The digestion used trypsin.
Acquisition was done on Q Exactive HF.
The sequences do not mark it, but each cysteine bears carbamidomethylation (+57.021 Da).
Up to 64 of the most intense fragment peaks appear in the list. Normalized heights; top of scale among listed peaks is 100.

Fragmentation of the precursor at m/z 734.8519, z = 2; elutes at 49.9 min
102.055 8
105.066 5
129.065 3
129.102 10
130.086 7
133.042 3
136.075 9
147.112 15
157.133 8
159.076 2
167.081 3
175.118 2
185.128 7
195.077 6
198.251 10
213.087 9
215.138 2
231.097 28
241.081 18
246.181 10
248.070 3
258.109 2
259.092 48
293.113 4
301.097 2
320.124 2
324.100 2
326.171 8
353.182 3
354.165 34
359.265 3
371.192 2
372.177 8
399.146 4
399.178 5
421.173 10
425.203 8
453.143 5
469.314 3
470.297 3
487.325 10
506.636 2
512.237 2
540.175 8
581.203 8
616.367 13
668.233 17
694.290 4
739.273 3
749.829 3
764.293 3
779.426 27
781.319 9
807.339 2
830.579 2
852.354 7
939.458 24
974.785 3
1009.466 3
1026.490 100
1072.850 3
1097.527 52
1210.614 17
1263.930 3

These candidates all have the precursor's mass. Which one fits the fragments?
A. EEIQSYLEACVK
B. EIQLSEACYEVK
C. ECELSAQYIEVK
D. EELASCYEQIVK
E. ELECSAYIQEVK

Answer: D, EELASCYEQIVK.

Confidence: very high
Annotated peaks: 102.055: a1; 129.102: y1-18; 130.086: y1-17; 133.042: imm C(cam); 136.075: imm Y; 147.112: y1; 157.133: LA-28 internal; 159.076: AS internal; 185.128: LA internal; 231.097: a2; 241.081: b2-18; 246.181: y2; 248.070: SC internal; 258.109: EQ internal; 259.092: b2; 293.113: YE internal; 324.100: CY internal; 353.182: EQI-18 internal; 354.165: b3-18; 359.265: y3; 371.192: EQI internal; 372.177: b3; 421.173: YEQ internal; 425.203: b4-18; 453.143: CYE internal; 469.314: y4-18; 470.297: y4-17; 487.325: y4; 512.237: b5-18; 540.175: SCYE internal; 581.203: CYEQ internal; 616.367: y5; 779.426: y6; 939.458: y7; 1009.466: y8-17; 1026.490: y8; 1097.527: y9; 1210.614: y10